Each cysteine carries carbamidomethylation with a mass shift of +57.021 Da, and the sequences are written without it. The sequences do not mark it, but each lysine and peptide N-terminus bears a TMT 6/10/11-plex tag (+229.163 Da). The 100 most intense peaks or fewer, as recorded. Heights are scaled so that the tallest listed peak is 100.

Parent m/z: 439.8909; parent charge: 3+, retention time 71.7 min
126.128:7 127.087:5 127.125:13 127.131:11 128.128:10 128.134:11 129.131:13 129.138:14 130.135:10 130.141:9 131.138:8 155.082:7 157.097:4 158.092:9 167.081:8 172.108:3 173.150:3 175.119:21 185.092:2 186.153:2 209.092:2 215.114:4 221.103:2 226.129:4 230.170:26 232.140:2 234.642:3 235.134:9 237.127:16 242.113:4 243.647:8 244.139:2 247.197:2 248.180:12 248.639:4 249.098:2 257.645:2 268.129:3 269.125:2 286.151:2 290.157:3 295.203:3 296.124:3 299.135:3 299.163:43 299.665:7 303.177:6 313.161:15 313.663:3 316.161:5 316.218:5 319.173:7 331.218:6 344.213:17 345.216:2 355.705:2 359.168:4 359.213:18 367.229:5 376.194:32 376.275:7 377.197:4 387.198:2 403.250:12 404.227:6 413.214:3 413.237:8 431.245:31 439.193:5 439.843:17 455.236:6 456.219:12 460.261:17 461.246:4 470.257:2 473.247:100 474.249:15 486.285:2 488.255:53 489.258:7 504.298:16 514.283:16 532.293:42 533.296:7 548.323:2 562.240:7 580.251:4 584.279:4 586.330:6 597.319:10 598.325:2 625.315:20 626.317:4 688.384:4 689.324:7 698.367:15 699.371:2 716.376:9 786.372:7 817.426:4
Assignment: NSTPSEPGSGR
Assignment confidence: confident
Modifications: only the fixed ones | Elemental formula: C50[13C]4H89N16[15N]O21 | Calculated mass: 1316.6523 Da | Explained intensity: 62% | Protein: Hepatoma-derived growth factor (HDGF, P51858) | Location: 198-208 | Taxon: Homo sapiens | Order taken from the database: none
Ion assignments: reporter ion (126.128), PG-CO internal (127.087), reporter ion (127.125), reporter ion (127.131), reporter ion (128.128), reporter ion (128.134), reporter ion (129.131), reporter ion (129.138), reporter ion (130.135), reporter ion (130.141), reporter ion (131.138), PG internal (155.082), PS-CO internal (157.097), y1-NH3 (158.092), PS-H2O internal (167.081), y1 (175.119), PS internal (185.092), y2-NH3 (215.114), tag ion (230.170), y2 (232.140), y5++ (237.127), PGS internal (242.113), PGSG internal (299.135), a1 (316.218), y3 (319.173), b1 (344.213), b1 M+1 (345.216), y4-NH3 (359.168), y4 (376.194), y4 M+1 (377.197), a2 (403.250), b2-H2O (413.237), b2 (431.245), y5-H2O (455.236), y5-NH3 (456.219), y5 (473.247), y5 M+1 (474.249), a3 (504.298), b3-H2O (514.283), b3 (532.293), b3 M+1 (533.296), y6-H2O (584.279), a5 (688.384), y7 (689.324), b5-H2O (698.367), b5-H2O M+1 (699.371), b5 (716.376), y8 (786.372)

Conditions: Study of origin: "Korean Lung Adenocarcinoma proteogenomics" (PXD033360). The origin of the sample is Homo sapiens. For digestion, trypsin was used. The measurements used Q Exactive as the mass spectrometer and HCD for fragmentation.